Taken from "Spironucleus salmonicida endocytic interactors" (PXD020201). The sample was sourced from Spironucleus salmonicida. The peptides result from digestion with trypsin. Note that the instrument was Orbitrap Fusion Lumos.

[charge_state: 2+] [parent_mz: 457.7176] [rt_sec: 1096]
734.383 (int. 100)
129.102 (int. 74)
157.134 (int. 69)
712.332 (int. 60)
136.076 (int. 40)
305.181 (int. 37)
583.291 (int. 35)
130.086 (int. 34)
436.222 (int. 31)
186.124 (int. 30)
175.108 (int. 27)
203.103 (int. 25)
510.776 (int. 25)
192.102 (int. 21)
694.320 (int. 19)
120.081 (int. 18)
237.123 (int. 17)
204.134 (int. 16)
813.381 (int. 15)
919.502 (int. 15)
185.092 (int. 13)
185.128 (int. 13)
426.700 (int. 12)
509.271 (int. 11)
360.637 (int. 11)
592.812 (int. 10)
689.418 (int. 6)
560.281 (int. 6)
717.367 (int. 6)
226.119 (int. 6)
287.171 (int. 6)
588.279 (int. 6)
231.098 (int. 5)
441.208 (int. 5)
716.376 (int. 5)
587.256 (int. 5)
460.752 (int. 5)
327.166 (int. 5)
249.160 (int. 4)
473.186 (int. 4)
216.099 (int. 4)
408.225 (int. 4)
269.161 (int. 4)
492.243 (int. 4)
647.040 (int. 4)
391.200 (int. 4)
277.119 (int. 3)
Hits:
1) TTEFMTGK (very high)
Modified residues: none | Calculated monoisotopic mass: 913.4215 Da | Mass error: -1.0 ppm | Intensity explained: 50% | Backbone bonds with an ion: 6 of 7 | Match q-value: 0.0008 | Protein match: Uncharacterized protein (SS50377_11905, V6LUQ4) | Species: Spironucleus salmonicida | Neutral mass: 913.421 Da | Stretches of unproven order: G7-K8
Identified fragments:
imm. F 120.081
y1-H2O 129.102
y1-NH3 130.086
a2 175.108
b2-H2O 185.092
y2-H2O 186.124
b2 203.103
y2 204.134
y3-H2O 287.171
y3 305.181
y4 436.222
y5 583.291
y6-H2O 694.320
y6 712.332
y7 813.381
Apparently also in the isolation window: AIYTGKPQTNFK, charge 3, m/z 456.58; its peaks: b2 185.128, y3 408.225, y4 509.271, y6 734.383, y8 919.502